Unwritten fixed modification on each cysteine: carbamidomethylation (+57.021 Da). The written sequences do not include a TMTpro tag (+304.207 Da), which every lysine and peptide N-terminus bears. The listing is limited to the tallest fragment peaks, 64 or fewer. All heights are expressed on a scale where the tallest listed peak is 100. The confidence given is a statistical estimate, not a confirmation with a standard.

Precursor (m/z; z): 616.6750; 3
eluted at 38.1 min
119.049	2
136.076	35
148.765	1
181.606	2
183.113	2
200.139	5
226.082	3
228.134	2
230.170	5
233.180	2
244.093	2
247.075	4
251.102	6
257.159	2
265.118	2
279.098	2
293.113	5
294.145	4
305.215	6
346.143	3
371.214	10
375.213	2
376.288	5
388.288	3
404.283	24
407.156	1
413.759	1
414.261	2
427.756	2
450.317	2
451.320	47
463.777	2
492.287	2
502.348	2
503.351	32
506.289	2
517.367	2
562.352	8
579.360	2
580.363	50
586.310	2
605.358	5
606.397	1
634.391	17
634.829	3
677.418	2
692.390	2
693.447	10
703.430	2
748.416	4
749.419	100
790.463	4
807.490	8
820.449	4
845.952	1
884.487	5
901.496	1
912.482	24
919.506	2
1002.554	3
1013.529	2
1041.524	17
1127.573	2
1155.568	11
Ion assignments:
y1 +K	451.320
y2 +E	580.363
y3 +L	693.447
y4 +N	807.490
b1 +V	404.283
b2 +V	503.351
b3 +M	634.391
b4 +D	749.419
b5 +Y	912.482
b6 +E	1041.524
b7 +N	1155.568
y2-H2O	562.352
y4-NH3	790.463
y5-NH3	919.506
a1	376.288
a3	606.397
a5	884.487
a6	1013.529
a7	1127.573
NL-CO internal	200.139
EN-H2O internal	226.082
NL internal	228.134
EN internal	244.093
MD internal	247.075
DY-CO internal	251.102
YE-CO internal	265.118
DY internal	279.098
YE internal	293.113
VMD internal	346.143
YEN internal	407.156
imm Y	136.076
cleaved tag	305.215
Candidates, best first:
1. VVMDYENLEK | 99%
Modifications: only the fixed ones | Formula: C70[13C]14H136N14[15N]4O25S | Error: +1.9 ppm | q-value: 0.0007 | Residues whose order the peaks leave open: none

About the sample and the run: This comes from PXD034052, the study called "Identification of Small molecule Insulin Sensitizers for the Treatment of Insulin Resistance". The biological material was derived from Mus musculus. Experimental condition: multiplex: pooled TMTpro-16plex channels of mixed experimental conditions. Cleaved with trypsin. The measurements used Orbitrap Eclipse as the mass spectrometer and HCD for fragmentation.